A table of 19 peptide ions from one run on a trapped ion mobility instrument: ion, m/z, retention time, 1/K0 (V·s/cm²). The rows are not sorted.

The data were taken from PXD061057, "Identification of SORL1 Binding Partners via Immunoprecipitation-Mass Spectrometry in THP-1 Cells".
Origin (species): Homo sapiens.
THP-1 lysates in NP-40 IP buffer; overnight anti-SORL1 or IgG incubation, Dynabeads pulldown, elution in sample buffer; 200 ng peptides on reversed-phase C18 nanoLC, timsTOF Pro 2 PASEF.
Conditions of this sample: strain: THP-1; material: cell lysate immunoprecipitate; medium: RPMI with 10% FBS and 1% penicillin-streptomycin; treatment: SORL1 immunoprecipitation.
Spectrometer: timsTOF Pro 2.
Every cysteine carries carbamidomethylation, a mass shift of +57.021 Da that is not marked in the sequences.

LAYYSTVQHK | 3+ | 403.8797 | 10.4 min | 0.732
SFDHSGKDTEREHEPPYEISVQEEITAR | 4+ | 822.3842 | 20.5 min | 0.887
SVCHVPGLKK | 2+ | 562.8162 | 7.8 min | 0.873
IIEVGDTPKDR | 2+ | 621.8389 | 10.8 min | 0.946
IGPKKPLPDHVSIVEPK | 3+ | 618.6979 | 16.2 min | 0.902
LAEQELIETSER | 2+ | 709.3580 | 18.4 min | 0.961
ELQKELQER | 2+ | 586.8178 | 8.2 min | 0.902
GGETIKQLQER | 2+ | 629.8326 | 9.2 min | 0.943
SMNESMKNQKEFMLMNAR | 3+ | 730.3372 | 19.2 min | 0.910
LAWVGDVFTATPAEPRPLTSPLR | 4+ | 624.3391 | 36.4 min | 0.926
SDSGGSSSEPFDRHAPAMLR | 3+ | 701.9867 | 16.3 min | 0.892
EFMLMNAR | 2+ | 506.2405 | 22.7 min | 0.835
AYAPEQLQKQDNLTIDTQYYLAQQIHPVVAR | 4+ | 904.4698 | 32.1 min | 1.040
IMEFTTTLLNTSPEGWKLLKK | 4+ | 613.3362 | 35.6 min | 0.848
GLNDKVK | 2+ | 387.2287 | 3.1 min | 0.747
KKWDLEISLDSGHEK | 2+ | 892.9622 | 19.4 min | 1.096
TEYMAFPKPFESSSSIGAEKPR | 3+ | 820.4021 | 24.9 min | 1.051
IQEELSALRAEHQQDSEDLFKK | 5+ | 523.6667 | 20.8 min | 0.807
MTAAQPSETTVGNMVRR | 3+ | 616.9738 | 16.1 min | 0.896